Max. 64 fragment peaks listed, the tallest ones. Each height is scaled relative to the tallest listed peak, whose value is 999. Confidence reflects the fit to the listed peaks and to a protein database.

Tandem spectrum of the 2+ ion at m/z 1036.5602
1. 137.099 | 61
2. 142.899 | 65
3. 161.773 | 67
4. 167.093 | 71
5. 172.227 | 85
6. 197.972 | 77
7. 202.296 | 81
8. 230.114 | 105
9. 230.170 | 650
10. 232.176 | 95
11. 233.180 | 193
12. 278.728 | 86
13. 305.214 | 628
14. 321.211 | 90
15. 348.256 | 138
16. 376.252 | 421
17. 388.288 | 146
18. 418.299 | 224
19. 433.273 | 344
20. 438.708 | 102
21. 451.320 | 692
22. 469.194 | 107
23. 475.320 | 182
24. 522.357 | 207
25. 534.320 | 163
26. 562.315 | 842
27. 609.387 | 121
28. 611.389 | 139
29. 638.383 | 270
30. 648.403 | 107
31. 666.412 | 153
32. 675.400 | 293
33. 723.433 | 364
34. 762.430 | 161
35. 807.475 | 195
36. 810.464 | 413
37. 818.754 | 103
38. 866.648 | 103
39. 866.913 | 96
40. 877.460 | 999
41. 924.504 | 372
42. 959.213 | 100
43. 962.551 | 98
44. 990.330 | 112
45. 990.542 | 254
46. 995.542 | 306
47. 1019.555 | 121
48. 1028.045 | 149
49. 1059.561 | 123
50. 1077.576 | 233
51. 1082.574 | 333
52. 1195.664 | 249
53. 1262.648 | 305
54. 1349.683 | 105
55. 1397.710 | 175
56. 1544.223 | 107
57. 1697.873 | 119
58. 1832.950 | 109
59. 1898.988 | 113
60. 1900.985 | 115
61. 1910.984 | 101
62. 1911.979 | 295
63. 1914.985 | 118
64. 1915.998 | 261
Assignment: [TMTpro]-AGEISDLSANSGGSAK[TMTpro] (confidence 0.99)
Modifications: a TMTpro tag on the N-terminus and a TMTpro tag on K16; Elemental formula: C74[13C]14H148N20[15N]4O32; Share of listed intensity explained: 63%; Backbone bonds with an ion: 15 of 15; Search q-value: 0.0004; Residues whose order the peaks leave open: none
Ions assigned: [(451.320, "y1"), (522.357, "y2"), (609.387, "y3"), (666.412, "y4"), (723.433, "y5"), (810.464, "y6"), (924.504, "y7"), (995.542, "y8"), (1082.574, "y9"), (1195.664, "y10"), (1397.710, "y12"), (376.252, "b1"), (433.273, "b2"), (562.315, "b3"), (675.400, "b4"), (762.430, "b5"), (877.460, "b6"), (990.542, "b7"), (1077.576, "b8"), (1262.648, "b10"), (1349.683, "b11"), (648.403, "y4-18"), (1059.561, "b8-18"), (348.256, "a1"), (534.320, "a3"), (962.551, "a7"), (1028.045, "precursor-17^2+"), (305.214, "tag ion")]

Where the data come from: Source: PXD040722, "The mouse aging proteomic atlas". Sample organism: Mus musculus. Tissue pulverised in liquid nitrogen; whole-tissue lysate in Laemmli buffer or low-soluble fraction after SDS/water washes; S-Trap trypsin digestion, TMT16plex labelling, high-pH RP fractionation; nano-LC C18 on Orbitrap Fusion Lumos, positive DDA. Recorded for this sample: strain: C57BL/6J; genotype: wild type; mixed in run: ages 6, 15, 24 and 30 months. Digestion enzyme: trypsin. Note that the instrument was Orbitrap Fusion Lumos.